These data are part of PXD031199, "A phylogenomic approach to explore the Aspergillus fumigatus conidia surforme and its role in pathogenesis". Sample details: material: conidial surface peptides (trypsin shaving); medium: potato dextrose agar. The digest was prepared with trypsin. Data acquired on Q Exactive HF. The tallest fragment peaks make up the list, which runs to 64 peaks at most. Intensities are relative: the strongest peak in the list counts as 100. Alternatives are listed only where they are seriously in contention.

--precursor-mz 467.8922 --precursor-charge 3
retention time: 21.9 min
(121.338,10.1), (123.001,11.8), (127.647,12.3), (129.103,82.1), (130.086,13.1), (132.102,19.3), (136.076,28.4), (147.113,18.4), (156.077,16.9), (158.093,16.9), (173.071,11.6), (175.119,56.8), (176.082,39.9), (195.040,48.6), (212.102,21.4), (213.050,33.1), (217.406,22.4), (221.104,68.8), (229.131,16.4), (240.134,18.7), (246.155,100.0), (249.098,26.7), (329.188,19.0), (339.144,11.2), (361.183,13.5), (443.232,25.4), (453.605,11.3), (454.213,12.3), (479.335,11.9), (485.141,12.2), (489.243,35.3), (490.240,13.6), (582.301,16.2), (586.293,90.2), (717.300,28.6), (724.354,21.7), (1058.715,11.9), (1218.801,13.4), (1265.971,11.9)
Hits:
- KAEEDSGVPQDAR, 99%
Modified residues: none
Molecular formula: C56H92N18O24
Calculated monoisotopic mass: 1400.6532 Da
Mass error: +1.1 ppm
Explained intensity: 42%
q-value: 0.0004
Measured neutral mass: 1400.655 Da
Residues the ladder does not order: K1-E3, E4-G7
Fragment matches:
(121.338,10.1) ?, (123.001,11.8) ?, (127.647,12.3) ?, (129.103,82.1) ?, (130.086,13.1) ?, (132.102,19.3) ?, (136.076,28.4) ?, (147.113,18.4) ?, (156.077,16.9) ?, (158.093,16.9) y1-NH3, (173.071,11.6) ?, (175.119,56.8) y1, (176.082,39.9) ?, (195.040,48.6) ?, (212.102,21.4) ?, (213.050,33.1) ?, (217.406,22.4) ?, (221.104,68.8) b4-NH3 2+, (229.131,16.4) y2-NH3, (240.134,18.7) ?, (246.155,100.0) y2, (249.098,26.7) ?, (329.188,19.0) b3, (339.144,11.2) ?, (361.183,13.5) y3, (443.232,25.4) ?, (453.605,11.3) ?, (454.213,12.3) ?, (479.335,11.9) ?, (485.141,12.2) ?, (489.243,35.3) y4, (490.240,13.6) ?, (582.301,16.2) ?, (586.293,90.2) y5, (717.300,28.6) b7, (724.354,21.7) ?, (1058.715,11.9) ?, (1218.801,13.4) ?, (1265.971,11.9) ?